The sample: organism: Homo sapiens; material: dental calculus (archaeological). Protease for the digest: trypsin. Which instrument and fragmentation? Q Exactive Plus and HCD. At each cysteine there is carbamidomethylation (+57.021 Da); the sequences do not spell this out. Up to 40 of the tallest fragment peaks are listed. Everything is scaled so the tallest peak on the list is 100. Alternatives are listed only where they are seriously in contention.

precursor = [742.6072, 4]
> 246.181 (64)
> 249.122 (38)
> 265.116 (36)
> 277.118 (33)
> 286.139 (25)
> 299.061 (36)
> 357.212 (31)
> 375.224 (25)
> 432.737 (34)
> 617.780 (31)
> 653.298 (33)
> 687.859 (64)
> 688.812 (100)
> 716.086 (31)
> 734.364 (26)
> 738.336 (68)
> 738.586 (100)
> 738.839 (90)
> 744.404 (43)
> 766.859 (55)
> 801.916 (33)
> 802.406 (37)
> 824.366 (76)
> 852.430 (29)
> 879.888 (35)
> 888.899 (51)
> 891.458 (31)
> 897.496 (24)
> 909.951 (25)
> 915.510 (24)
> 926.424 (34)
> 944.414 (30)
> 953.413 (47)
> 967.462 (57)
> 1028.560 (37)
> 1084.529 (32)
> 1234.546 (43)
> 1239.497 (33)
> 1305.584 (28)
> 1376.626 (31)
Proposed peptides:
#1 IKEGLTATTFEEDGVAAGNHEYCVEVK (prob. 99%)
PTMs: only the fixed ones | Elemental formula: C128H199N33O46S | Mass error: +1.0 ppm | Bond coverage: 12 of 26 | Measured neutral mass: 2966.400 Da
Labelled peaks: 246.18 (y2), 249.12 (int TF), 277.12 (int FE), 357.21 (b7++), 375.22 (y3), 617.78 (y10++), 653.30 (y11++), 688.81 (y12++), 766.86 (y14++), 824.37 (y15++), 879.89 (y16-H2O++), 888.90 (y16++), 897.50 (b9-H2O), 915.51 (b9), 926.42 (y7), 944.41 (y17-H2O++), 953.41 (y17++), 1234.55 (y10), 1305.58 (y11), 1376.63 (y12)